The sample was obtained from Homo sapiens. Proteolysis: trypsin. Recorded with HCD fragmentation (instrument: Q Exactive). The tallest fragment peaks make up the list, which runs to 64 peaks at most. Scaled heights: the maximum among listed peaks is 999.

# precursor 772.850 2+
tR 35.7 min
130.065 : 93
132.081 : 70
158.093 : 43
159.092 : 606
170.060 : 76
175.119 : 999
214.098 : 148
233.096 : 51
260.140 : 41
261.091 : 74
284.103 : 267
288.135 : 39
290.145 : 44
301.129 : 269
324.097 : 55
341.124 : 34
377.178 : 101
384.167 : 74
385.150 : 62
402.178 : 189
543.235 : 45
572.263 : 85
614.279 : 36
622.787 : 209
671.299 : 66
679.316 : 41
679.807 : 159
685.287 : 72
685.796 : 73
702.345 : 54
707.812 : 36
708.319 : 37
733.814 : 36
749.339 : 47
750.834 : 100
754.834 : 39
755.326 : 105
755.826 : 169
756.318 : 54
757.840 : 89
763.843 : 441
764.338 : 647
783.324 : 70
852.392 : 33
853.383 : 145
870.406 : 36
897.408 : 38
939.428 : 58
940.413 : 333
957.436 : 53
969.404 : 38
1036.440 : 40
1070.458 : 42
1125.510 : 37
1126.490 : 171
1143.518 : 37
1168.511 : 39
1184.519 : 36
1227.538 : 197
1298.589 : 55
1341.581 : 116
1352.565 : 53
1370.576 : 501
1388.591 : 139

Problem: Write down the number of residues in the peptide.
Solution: It has 12 residues.

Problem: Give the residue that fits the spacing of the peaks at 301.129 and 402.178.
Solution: The spacing comes out at 101.049. That corresponds to threonine (T), residue mass 101.048.

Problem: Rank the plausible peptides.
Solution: WNTWSSSYRSDR
Estimated probability: 99%

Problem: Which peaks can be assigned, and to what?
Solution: 158.093 = y(1)-NH3 | 159.092 = Imm-W | 175.119 = y(1) | 260.140 = internal TW-CO | 284.103 = b(2)-NH3 | 288.135 = internal TW | 290.145 = y(2) | 301.129 = b(2) | 377.178 = y(3) | 384.167 = b(3)-H2O | 385.150 = b(3)-NH3 | 402.178 = b(3) | 572.263 = y(9)++ | 614.279 = y(10)-NH3++ | 622.787 = y(10)++ | 671.299 = y(11)-NH3++ | 679.316 = y(5)-NH3 | 679.807 = y(11)++ | 685.796 = b(11)++ | 763.843 = prec-H2O++ | 764.338 = prec-NH3++ | 852.392 = y(7)-H2O | 853.383 = y(7)-NH3 | 870.406 = y(7) | 939.428 = y(8)-H2O | 940.413 = y(8)-NH3 | 957.436 = y(8) | 1125.510 = y(9)-H2O | 1126.490 = y(9)-NH3 | 1143.518 = y(9) | 1168.511 = b(9) | 1227.538 = y(10)-NH3 | 1341.581 = y(11)-NH3 | 1352.565 = b(11)-H2O | 1370.576 = b(11)

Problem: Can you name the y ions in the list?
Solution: y1, y2, y3, y7, y8, y9, y10 and y11.

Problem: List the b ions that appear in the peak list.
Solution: b2, b3, b9 and b11.

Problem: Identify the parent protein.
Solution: Beta-crystallin B1 (CRYBB1, P53674), residues 124 to 135.

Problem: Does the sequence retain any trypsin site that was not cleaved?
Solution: It contains 1, located after R9.